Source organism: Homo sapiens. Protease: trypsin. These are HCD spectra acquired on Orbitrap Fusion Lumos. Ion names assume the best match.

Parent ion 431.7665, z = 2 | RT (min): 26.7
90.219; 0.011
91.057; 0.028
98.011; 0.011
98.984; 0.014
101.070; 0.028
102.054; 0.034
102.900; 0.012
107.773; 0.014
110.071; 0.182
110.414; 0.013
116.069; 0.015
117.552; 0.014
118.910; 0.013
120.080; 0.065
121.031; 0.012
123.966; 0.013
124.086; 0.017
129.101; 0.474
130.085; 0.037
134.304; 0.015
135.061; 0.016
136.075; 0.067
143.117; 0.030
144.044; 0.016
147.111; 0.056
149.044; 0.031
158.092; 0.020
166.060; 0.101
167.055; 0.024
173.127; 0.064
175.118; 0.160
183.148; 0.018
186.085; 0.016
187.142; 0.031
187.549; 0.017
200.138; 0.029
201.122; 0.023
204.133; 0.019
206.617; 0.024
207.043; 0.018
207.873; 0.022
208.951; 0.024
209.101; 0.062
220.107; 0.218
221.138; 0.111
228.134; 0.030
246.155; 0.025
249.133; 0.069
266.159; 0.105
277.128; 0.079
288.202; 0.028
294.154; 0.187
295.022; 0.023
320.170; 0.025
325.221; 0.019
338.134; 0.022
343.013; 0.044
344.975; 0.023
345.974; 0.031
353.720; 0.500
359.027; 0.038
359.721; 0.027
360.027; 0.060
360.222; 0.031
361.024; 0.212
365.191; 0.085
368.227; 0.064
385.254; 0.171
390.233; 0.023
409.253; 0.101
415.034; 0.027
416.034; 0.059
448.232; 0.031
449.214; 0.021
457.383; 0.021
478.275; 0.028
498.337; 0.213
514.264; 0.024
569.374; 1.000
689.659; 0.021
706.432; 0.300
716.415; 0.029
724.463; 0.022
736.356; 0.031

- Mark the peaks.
  175.118 [y1]; 288.202 [y2]; 385.254 [y3]; 498.337 [y4]; 569.374 [y5]; 706.432 [y6]; 353.720 [y6++]; 294.154 [b2]; 365.191 [b3]; 478.275 [b4]; 158.092 [y1-NH3]; 368.227 [y3-NH3]; 129.101 [a1]; 266.159 [a2]; 209.101 [internal HA]; 110.071 [H immonium]

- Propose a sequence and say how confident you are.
  1) (+57.02)-VHAIPLR (85%)